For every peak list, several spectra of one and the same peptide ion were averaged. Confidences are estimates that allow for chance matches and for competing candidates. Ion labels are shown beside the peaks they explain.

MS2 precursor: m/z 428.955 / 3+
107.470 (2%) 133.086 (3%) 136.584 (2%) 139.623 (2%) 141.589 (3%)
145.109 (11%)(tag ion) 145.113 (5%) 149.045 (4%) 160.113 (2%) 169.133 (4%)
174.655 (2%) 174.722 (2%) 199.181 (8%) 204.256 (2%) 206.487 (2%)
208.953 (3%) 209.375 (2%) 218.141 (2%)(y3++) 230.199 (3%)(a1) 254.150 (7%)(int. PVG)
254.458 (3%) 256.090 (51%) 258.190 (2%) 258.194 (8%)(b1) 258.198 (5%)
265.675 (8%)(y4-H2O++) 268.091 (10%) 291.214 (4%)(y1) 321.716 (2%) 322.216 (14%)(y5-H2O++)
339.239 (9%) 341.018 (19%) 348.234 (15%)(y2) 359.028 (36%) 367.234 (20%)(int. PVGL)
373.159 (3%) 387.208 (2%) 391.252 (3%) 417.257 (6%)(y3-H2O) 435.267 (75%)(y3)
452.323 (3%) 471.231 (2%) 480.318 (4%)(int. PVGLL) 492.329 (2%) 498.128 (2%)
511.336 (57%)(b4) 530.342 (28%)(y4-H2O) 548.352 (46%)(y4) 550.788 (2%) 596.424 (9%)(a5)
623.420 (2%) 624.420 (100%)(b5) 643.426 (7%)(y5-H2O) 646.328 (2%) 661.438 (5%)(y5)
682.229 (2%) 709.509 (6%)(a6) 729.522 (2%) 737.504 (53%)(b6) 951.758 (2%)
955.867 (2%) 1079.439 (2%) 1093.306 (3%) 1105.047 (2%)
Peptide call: [iTRAQ4plex]-IPVGLLLSGK[iTRAQ4plex] (almost certain)
Elemental formula: C55[13C]6H109N13[15N]2O14 | Monoisotopic mass: 1283.8420 Da | Intensity explained: 69% | Order taken from the database: P2-G4

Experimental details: The specimen is from Plasmodium falciparum. MS2 fragmentation method: HCD.